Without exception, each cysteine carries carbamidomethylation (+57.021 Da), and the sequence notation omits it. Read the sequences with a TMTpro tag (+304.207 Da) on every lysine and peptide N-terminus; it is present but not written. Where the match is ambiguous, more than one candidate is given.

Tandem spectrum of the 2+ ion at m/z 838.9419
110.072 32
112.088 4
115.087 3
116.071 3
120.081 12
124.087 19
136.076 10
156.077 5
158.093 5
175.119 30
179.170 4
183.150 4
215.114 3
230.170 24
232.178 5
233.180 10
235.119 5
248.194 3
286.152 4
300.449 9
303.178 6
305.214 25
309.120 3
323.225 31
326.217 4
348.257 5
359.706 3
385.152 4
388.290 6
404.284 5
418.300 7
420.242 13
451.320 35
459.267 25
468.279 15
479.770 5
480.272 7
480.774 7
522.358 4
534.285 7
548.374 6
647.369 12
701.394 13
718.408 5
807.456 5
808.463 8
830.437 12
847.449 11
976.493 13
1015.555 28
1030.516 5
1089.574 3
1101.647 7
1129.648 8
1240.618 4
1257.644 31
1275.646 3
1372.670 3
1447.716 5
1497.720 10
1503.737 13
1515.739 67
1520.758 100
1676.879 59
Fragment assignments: 1676.88 precursor | 1257.64 y12 | 175.12 y1 | 305.21 cleaved tag | 459.27 y5 | 420.24 b1 | 976.49 b6 | 701.39 y7 | 647.37 b3 | 830.44 y8 | 847.45 b5 | 534.29 b2 | 303.18 y3 | 1030.52 y10 | 718.41 b4 | 158.09 y1-NH3 | 1240.62 y12-NH3 | 112.09 immonium R-NH3 | 286.15 y3-NH3 | 215.11 y2-NH3 | 1275.65 b9 | 1089.57 b7
Proposed sequence: DNLAEELEGVAGR
ID confidence: very high, 99%
Other possibilities: n/a
Mods: only the fixed ones | Calculated mass: 1675.8702 Da | Mass error: -0.5 ppm | Share of listed intensity explained: 35% | Bond coverage: 11 of 12 | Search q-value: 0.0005 | Precursor neutral mass: 1675.869 Da | Order taken from the database: A11-G12

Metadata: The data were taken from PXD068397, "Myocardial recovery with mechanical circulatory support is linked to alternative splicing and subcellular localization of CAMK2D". The sample derives from Homo sapiens. For digestion, trypsin was used. The instrument in this experiment was Q Exactive HF-X. The peak lists were processed by MaxQuant, which moves fragments of known charge to their 1+ m/z.